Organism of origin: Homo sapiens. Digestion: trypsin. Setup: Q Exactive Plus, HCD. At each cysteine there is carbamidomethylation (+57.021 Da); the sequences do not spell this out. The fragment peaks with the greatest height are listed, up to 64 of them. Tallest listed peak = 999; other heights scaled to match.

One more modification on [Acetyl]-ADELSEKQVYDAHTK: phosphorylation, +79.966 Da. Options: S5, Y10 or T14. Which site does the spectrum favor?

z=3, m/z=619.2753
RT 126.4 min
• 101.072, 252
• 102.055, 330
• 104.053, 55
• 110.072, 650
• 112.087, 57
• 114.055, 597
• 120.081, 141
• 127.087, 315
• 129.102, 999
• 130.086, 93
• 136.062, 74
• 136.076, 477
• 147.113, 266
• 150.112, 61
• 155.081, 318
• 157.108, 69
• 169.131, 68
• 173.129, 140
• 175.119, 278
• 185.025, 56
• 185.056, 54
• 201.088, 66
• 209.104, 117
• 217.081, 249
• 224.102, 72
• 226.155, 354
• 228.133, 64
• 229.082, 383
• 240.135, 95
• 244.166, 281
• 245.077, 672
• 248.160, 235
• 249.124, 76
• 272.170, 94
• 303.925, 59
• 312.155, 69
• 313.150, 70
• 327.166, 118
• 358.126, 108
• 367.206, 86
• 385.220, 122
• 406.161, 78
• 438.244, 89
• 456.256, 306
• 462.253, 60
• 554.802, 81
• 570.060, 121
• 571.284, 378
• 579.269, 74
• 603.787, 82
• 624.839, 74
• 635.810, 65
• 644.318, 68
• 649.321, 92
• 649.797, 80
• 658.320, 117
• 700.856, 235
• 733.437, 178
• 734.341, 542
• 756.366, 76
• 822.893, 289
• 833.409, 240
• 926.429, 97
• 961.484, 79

The site is S5: [Acetyl]-ADELS[Phospho]EKQVYDAHTK. There is a fit between y6 at 734.341 and y7 at 833.409 and S5, and none between y6 at 734.341 and y7 at 833.409 and Y10. Evidence: y4 at 456.256, y5 at 571.284 and y6 at 734.341. Fits S5. Does not fit T14.

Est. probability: 0.99
What each peak is: y1 +K 147.113 | y2 +T 248.160 | y3 +H 385.220 | y4 +A 456.256 | y5 +D 571.284 | y6 +Y 734.341 | y7 +V 833.409 | b1 +[Acetyl]-A 114.055 | b2 +D 229.082 | b3 +E 358.126 | y1-H2O 129.102 | y1-NH3 130.086 | y3-H2O 367.206 | y4-H2O 438.244 | y11-H3PO4 2+ 644.318 | y12-H3PO4 2+ 700.856 | y14-H3PO4 2+ 822.893 | a2 201.088 | AH internal 209.104 | DE-CO internal 217.081 | QV internal 228.133 | DE internal 245.077 | imm(Q) 101.072 | imm(E) 102.055 | imm(H) 110.072 | imm(Y) 136.076